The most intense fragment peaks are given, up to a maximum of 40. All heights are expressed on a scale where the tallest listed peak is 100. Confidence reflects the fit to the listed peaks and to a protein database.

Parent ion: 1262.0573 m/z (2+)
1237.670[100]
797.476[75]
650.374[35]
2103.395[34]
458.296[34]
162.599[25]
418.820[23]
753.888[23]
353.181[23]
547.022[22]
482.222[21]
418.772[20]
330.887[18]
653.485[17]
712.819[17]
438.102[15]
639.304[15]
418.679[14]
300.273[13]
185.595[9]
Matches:
  [+42.0106]-AAS[+79.9663]VEDEFEDAPDVEPLEPTLK, 0.60
Peak identities:
458.296: y4
797.476: y7
1237.670: y11
353.181: b4-H3PO4
482.222: b5-H3PO4

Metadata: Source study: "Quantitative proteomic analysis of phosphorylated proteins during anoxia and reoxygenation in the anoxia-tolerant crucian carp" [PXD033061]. The material is from Carassius carassius. The sample: material: brain; extract: phosphopeptides (TiO2 enrichment). Enzymatic digestion was performed using trypsin. The instrument in this experiment was Q Exactive.